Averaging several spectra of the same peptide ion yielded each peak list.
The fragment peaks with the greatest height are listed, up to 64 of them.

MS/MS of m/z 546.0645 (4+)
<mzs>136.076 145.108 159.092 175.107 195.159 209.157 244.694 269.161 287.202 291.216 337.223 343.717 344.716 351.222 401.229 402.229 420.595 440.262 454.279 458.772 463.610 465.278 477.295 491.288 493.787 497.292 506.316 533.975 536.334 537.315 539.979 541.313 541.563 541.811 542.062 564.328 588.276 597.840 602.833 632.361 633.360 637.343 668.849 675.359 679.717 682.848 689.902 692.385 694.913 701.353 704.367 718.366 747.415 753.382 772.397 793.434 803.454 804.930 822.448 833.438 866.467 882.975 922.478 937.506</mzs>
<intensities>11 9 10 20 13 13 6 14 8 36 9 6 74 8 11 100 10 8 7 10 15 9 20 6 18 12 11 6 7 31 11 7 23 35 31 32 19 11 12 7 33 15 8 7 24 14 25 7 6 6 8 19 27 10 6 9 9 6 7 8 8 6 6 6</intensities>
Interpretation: [iTRAQ4plex]-K[iTRAQ4plex]VGDDIAK[iTRAQ4plex]ETQSWK[iTRAQ4plex] [confident]
Formula: C86[13C]12H161N23[15N]4O28
Bond coverage: 13 of 13
Order not fixed by the main ion series: none
Peak labels:
145.11  whole tag
159.09  W immonium
209.16  b1++
287.20  b3++
291.22  y1
344.72  b4++
402.23  b5++
420.60  b8+++
458.77  b6++
463.61  b9+++
477.30  y2
497.29  b10+++
539.98  b11+++
541.56  parent-H2O++++
541.81  parent-NH3++++
542.06  parent-NH3++++ isotope
564.33  y3
597.84  y7++
633.36  y8++
675.36  y4-NH3
689.90  y9++
692.39  y4
694.91  b9++
747.42  y10++
793.43  y5
803.45  b5
804.93  y11++
833.44  y12++
882.98  y13++
922.48  y6
937.51  b13-NH3++

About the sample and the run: Sample from Plasmodium falciparum. How were the ions fragmented? By HCD.